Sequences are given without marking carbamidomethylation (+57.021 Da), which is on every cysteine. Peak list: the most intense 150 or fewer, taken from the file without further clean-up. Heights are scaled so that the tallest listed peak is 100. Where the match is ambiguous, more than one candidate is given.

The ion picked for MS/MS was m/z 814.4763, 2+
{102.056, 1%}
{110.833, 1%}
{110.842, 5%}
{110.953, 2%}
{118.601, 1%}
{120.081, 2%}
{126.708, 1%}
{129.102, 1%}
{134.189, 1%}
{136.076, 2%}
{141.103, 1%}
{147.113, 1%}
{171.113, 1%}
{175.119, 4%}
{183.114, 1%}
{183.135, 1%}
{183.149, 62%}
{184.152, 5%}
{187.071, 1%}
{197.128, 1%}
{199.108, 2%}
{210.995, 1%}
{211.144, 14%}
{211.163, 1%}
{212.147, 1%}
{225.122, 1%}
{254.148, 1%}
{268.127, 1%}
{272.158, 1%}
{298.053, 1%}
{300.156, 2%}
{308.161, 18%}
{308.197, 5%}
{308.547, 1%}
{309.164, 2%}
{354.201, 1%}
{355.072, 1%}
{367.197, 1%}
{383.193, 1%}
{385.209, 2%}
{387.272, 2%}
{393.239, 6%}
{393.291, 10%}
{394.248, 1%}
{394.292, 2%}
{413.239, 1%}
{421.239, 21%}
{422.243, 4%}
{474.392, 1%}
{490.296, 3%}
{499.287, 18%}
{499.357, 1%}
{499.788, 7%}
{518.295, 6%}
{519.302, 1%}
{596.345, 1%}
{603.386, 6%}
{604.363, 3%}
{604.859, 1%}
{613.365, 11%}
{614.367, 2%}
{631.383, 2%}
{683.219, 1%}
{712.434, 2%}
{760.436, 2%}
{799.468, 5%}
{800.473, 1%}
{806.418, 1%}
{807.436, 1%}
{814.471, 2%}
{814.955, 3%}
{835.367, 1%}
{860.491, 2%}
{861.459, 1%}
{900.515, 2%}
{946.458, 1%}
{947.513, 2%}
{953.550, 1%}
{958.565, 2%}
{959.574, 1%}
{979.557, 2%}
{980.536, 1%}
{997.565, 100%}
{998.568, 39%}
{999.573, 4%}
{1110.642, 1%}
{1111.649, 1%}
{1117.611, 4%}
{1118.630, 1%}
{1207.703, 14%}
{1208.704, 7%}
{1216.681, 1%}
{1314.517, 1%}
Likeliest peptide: [Gln->pyro-Glu]-QVPLPIPTSVPELVR (confident)
Calculated monoisotopic mass: 1626.9345 Da
Mass error: +2.2 ppm
Bond coverage: 10 of 14
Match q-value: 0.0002
Residues the ladder does not order: Q1-P3, P11-E12, L13-V14
Peak annotations:
997.565,y9
183.149,internal-PL-CO
998.568,y9 M+1
421.239,b4
499.287,y9^2
308.161,b3
1207.703,y11
211.144,internal-PL
613.365,y5
499.788,y9^2 M+1
1208.704,y11 M+1
603.386,a6
518.295,b5
308.197,internal-PLP
184.152,internal-PL-CO M+1
799.468,y7
175.119,y1
999.573,y9 M+2
422.243,b4 M+1
900.515,y8
309.164,b3 M+1
614.367,y5 M+1
631.383,b6
712.434,y6
979.557,y9-H2O
199.108,internal-PT
814.471,parent^2
385.209,internal-PTSV
387.272,y3
596.345,y5-NH3
171.113,internal-PT-CO
212.147,internal-PL M+1
183.114,a2
800.473,y7 M+1
1111.649,y10 M+1
197.128,internal-VP
1110.642,y10
519.302,b5 M+1
980.536,y9-NH3
102.056,imm. E

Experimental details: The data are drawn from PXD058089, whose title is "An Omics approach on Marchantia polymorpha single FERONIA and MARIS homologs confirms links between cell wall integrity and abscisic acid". The sample is from Marchantia polymorpha. Thalli with rhizoids ground, urea/DTT extraction, chloroform-methanol precipitation, trypsin digest; pooled library SCX StageTip fractionation; EASY-nLC 1200 C18 nanoLC, Q Exactive Plus, data-dependent Top15 HCD. Conditions of this sample: run type: fraction series; material: thallus with rhizoids; pooled conditions: Tak-1, Tak-2, Mpfer-1, Mpmri-1; extract: strong cation exchange fractionation; fraction: SCX fraction 6. Digestion enzyme: trypsin. The fragmentation method was HCD, and the measurements were made on Q Exactive Plus.